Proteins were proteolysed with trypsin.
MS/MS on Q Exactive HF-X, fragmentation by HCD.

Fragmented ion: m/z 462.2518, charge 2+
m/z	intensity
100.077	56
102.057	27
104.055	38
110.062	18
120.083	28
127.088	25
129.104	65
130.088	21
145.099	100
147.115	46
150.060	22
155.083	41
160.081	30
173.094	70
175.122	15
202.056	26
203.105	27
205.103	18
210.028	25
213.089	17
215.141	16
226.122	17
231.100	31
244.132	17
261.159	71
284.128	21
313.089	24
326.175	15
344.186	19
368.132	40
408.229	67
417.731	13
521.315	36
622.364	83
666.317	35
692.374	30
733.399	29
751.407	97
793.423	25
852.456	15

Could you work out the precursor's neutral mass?
A neutral mass of 922.489 Da follows from (m/z − 1.00728) × 2.

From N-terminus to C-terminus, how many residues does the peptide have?
8 residues.

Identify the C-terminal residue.
Lysine, written K.

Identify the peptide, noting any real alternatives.
* ATETLFNK	99%

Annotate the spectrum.
y1 147.12, y2 261.16, y3 408.23, y4 521.32, y5 622.36, y6 751.41, y7 852.46, b2 173.09, y1-H2O 129.10, y1-NH3 130.09, y2-NH3 244.13, y6-H2O 733.40, y7-H2O++ 417.73, b2-H2O 155.08, b3-H2O 284.13, a2 145.10, int. TE-CO 203.11, int. TE-H2O 213.09, int. TL 215.14, int. TE 231.10, int. ETL-H2O 326.18, int. ETL 344.19, Imm-E 102.06, Imm-F 120.08

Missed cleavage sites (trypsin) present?
Count: 0.

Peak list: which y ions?
y1, y2, y3, y4, y5, y6 and y7.

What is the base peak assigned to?
m/z 145.099 corresponds to a2, i.e. the first 2 residues (AT), charge 1+, minus CO.

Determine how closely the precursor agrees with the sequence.
Since the calculated m/z is 462.2453, the error works out to +14.1 ppm.